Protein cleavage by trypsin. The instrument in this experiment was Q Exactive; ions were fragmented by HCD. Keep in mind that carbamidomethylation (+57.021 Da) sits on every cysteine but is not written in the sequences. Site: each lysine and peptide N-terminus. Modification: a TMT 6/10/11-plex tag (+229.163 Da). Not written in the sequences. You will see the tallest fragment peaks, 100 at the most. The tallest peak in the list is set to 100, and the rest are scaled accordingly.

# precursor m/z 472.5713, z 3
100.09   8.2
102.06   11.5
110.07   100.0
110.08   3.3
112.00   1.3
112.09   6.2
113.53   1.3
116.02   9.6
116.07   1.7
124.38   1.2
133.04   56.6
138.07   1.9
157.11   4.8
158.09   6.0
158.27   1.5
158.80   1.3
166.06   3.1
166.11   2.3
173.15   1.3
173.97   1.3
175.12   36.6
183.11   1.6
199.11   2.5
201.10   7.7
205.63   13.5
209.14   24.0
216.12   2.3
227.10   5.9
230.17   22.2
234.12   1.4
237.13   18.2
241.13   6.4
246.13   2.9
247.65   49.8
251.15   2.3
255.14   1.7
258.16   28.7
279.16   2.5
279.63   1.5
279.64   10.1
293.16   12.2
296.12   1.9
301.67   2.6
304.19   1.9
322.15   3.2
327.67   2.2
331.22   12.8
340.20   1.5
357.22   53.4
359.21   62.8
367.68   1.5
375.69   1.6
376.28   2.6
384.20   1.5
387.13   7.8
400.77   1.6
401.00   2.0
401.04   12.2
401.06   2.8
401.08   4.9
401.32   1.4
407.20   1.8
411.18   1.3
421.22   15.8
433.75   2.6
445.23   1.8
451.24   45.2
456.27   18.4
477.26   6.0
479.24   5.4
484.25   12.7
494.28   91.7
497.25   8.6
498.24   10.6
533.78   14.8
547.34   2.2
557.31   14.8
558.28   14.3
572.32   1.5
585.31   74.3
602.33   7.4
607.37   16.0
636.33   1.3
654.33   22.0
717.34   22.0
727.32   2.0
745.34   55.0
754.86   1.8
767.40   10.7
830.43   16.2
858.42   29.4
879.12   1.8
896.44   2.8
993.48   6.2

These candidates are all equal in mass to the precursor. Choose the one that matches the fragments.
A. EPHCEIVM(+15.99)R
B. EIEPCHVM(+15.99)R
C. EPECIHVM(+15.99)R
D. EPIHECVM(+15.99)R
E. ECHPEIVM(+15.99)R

The answer is C.

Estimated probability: 99%
Fragment assignments: 102.06 is imm E, 110.07 is imm H, 112.09 is imm R-17, 133.04 is imm C(cam), 157.11 is y1-18, 158.09 is y1-17, 175.12 is y1, 199.11 is internal-PE-28, 209.14 is internal-HV-28, 227.10 is internal-PE, 230.17 is tag ion, 237.13 is internal-HV, 247.65 is y4-64^2+, 251.15 is internal-IH, 258.16 is y2-64, 279.64 is y4^2+, 322.15 is y2, 331.22 is a1, 357.22 is y3-64, 359.21 is b1, 387.13 is internal-PEC, 411.18 is internal-CIH, 421.22 is y3, 451.24 is prec-64^3+, 456.27 is b2, 494.28 is y4-64, 497.25 is internal-IHVM(+15.99), 498.24 is b6^2+, 557.31 is a3, 558.28 is y4, 585.31 is b3, 607.37 is y5-64, 717.34 is a4, 727.32 is b4-18, 745.34 is b4, 767.40 is y6-64, 830.43 is a5, 858.42 is b5, 896.44 is y7-64